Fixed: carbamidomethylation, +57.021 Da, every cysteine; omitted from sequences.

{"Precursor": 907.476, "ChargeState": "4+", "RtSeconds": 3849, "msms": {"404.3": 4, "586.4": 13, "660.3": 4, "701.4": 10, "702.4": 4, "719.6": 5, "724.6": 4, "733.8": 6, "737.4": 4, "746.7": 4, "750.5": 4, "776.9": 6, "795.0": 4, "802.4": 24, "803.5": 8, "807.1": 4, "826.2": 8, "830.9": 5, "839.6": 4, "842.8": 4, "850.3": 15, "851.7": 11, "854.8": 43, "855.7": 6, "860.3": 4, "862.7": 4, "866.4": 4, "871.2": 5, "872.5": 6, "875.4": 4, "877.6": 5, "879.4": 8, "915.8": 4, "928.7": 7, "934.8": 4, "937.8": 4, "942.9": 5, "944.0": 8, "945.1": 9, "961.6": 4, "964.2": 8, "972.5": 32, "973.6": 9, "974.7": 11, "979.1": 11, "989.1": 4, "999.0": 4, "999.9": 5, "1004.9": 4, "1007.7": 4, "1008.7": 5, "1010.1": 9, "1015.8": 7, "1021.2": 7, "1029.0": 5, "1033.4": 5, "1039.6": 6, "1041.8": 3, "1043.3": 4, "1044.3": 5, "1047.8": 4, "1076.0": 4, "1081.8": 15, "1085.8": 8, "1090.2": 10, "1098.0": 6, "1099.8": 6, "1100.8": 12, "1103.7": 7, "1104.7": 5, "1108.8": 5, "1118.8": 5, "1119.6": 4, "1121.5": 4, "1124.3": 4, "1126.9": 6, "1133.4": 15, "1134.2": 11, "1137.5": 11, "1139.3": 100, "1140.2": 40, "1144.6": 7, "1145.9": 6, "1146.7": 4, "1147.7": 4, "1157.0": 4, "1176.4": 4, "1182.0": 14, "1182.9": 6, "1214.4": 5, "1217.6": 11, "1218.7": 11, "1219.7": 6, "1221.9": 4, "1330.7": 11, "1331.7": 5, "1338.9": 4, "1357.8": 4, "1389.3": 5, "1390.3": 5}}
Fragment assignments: 586.4 -> y5, 701.4 -> y6 +D, 802.4 -> y7 +T, 972.5 -> y9 +GI, 1217.6 -> y11 +NM, 1330.7 -> y12 +L, 944.0 -> y17^2, 1182.0 -> y21^2, 1389.3 -> y25^2, 1010.1 -> y27^3 +HI, 1100.8 -> y30^3 +GQS, 1139.3 -> y31^3 +N(+0.98), 737.4 -> b7, 850.3 -> b8 +I, 1081.8 -> y19^2 or y29^3, 702.4 -> y6 iso1, 803.5 -> y7 iso1, 973.6 -> y9 iso1, 1331.7 -> y12 iso1
Possible sequences:
* LVN(+0.98)GQSHISLSKAEFQDALEKLNMGITDLQGLR [moderate]
* LVNGQ(+0.98)SHISLSKAEFQDALEKLNMGITDLQGLR [very weak]

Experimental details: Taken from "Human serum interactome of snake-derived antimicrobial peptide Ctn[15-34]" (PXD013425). Species of origin: Homo sapiens. Proteolysis was carried out with trypsin. Instrument = LTQ Orbitrap Velos; fragmentation = CID. Expect fragment mass errors of up to 0.5 m/z.